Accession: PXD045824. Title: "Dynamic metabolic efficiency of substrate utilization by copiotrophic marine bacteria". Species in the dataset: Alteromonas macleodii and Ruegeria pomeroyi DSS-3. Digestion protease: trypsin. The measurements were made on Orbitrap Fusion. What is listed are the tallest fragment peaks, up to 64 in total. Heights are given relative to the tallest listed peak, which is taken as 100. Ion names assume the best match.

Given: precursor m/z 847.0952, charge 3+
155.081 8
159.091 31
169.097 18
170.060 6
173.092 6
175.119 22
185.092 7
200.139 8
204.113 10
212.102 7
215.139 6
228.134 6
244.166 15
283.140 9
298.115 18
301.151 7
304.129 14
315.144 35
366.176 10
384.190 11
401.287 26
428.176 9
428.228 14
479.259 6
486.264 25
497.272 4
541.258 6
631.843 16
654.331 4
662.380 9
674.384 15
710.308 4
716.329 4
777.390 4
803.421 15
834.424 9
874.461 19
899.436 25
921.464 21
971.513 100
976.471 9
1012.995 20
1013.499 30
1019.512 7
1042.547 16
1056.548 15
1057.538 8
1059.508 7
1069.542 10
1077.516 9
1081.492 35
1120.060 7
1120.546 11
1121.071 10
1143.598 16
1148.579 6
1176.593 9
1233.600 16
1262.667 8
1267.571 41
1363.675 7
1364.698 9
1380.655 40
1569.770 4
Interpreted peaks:
y1: 175.119
y3: 401.287
y6: 674.384
y7: 803.421
y8: 874.461
y9: 971.513
y9^2: 486.264
y10: 1042.547
y11: 1143.598
y13: 1363.675
y17^2: 899.436
y19^2: 1012.995
y20^2: 1069.542
y21^2: 1120.060
b4: 301.151
b10: 976.471
b11: 1077.516
b12: 1176.593
b13: 1233.600
b4-H2O: 283.140
b5-H2O: 384.190
b6-H2O: 497.272
b11-H2O: 1059.508
internal-AT-H2O: 155.081
internal-AP: 169.097
internal-AT: 173.092
internal-IN-CO: 200.139
internal-TI: 215.139
internal-IN: 228.134
y19^2+i: 1013.499
ID: AGATTINIPDTVGYTAPAESADLIR plus a sodium ion in place of a proton (+21.982 Da), site not determined (fairly high)
Source protein: 2-isopropylmalate synthase (leuA, Q5LWC0)
Residues: 165-189
Protein's organism: Ruegeria pomeroyi
Neutral mass: 2538.264 Da